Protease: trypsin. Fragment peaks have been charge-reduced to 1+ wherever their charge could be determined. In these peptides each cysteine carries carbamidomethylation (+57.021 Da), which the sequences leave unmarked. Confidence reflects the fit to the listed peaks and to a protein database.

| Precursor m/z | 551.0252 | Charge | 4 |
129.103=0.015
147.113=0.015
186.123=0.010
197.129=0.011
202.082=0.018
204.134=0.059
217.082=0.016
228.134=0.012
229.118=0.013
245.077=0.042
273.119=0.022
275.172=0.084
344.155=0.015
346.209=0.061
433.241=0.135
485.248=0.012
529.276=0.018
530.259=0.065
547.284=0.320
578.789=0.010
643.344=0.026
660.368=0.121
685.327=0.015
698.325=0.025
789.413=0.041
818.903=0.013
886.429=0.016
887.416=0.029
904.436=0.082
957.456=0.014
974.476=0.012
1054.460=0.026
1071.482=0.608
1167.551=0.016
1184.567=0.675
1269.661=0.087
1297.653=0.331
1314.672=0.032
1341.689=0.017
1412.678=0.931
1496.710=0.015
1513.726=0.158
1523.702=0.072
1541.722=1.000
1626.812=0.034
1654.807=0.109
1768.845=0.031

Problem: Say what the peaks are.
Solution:
ion	m/z
y1 +K	147.11
y2 +G	204.13
y3 +A	275.17
y4 +A	346.21
y5 +S	433.24
y6 +N	547.28
y7 +L	660.37
y8 +E	789.41
y9 +D	904.44
b4	485.25
b6 +AE	685.33
b9 +RDD	1071.48
b10 +L	1184.57
b11 +L	1297.65
b12 +D	1412.68
b13 +E	1541.72
b14 +L	1654.81
b15 +N	1768.85
y1-H2O	129.10
y2-H2O	186.12
y6-H2O	529.28
y6-NH3	530.26
y7-NH3	643.34
y9-H2O	886.43
y9-NH3	887.42
b9-NH3	1054.46
b10-NH3	1167.55
b12-NH3²⁺	698.33
b13-H2O	1523.70
b14-H2O²⁺	818.90
a11	1269.66
a13	1513.73
a14	1626.81
NS internal	202.08
DE-CO internal	217.08
LN internal	228.13
DL internal	229.12
DE internal	245.08
NSA internal	273.12
NSAA internal	344.16

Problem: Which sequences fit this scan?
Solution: RQAEAERDDLLDELNSAAGK - 99%